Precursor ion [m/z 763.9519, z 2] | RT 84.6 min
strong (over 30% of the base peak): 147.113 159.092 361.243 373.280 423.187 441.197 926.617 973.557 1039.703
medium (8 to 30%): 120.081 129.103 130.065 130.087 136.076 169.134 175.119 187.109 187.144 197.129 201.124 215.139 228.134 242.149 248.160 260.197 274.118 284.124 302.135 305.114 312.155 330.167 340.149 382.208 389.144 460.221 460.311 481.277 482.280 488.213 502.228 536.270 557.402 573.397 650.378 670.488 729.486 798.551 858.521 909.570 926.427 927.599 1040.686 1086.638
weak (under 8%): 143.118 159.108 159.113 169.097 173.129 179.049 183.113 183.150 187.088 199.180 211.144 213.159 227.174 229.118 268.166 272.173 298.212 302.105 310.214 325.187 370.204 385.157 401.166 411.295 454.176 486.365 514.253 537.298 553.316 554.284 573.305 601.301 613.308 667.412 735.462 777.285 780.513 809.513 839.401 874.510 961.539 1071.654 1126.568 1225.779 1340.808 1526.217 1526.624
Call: VSDWLQQIAILIK
Estimated confidence: 0.99
Chemical formula: C72H119N17O19 | Calculated monoisotopic mass: 1525.8868 Da | Precursor error: +1.6 ppm | Matched intensity: 38% | Bonds covered: 11 of 12 | Residues whose order the peaks leave open: V1-S2
Interpreted peaks: 147.11 -> y1, 260.20 -> y2, 373.28 -> y3, 486.37 -> y4, 557.40 -> y5, 670.49 -> y6, 798.55 -> y7, 926.62 -> y8, 1039.70 -> y9, 1225.78 -> y10, 1340.81 -> y11, 187.11 -> b2, 302.14 -> b3, 488.21 -> b4, 601.30 -> b5, 129.10 -> y1-H2O, 130.09 -> y1-NH3, 909.57 -> y8-NH3, 169.10 -> b2-H2O, 284.12 -> b3-H2O, 839.40 -> b7-H2O, 159.11 -> a2, 460.22 -> a4, 573.31 -> a5, 298.21 -> int IAI, 389.14 -> int SDW, 411.30 -> int IAIL, 502.23 -> int SDWL, 159.09 -> immonium W

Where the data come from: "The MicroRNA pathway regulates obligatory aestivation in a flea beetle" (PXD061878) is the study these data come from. The sample was sourced from Psylliodes chrysocephalus. Recorded for this sample: material: whole body, adult females (pool of 4). Peptides were produced with trypsin as the protease. The mass spectrometer used was Q Exactive, with HCD as the fragmentation method.